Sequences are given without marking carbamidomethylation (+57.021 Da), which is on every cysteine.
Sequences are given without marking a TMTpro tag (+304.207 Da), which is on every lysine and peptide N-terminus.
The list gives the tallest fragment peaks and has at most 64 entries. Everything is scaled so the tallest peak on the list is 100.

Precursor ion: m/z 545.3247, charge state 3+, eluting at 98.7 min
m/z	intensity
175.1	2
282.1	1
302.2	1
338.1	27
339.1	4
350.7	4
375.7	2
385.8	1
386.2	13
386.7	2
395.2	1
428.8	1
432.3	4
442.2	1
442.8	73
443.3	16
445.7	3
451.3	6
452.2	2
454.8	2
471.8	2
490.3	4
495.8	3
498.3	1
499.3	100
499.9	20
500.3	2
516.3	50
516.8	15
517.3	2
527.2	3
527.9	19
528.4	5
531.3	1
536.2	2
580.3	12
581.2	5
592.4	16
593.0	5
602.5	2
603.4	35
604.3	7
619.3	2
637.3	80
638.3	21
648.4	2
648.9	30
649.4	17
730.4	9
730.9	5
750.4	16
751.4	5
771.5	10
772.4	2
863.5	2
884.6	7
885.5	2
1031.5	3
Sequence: AGGIPALLGELYR
Match confidence: 0.65
Alternative assignments: AGGIPAILGELYR, 0.30
The I/L forms fit the peaks equally well.
Assigned peaks for the leading candidate: 499.3 b8^2 | 637.3 y5 | 442.8 b7^2 | 516.3 y9^2 | 603.4 b4 | 648.9 b11^2 | 338.1 y2 | 638.3 y5+i | 527.9 b9^2 | 750.4 y6 | 592.4 b10^2 or y11-H2O^2 | 386.2 b6^2 | 580.3 y4 | 771.5 b6 | 730.4 b12^2 | 884.6 b7 | 604.3 b4+i | 451.3 y3 | 751.4 y6+i | 581.2 y4+i | 432.3 y7^2 | 490.3 b3 | 1031.5 y9 | 175.1 y1 | 863.5 y7 | 772.4 b6+i | 885.5 b7+i | 452.2 y3+i

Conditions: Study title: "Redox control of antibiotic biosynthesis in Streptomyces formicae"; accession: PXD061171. Species of origin: Streptomyces formicae. Experimental condition: material: whole-cell biomass; medium: SFM agar; time: 5 days growth. Proteins were digested with trypsin. Fragmentation was carried out by CID, with Orbitrap Eclipse as the instrument. Fragment m/z values are accurate only to about 0.5.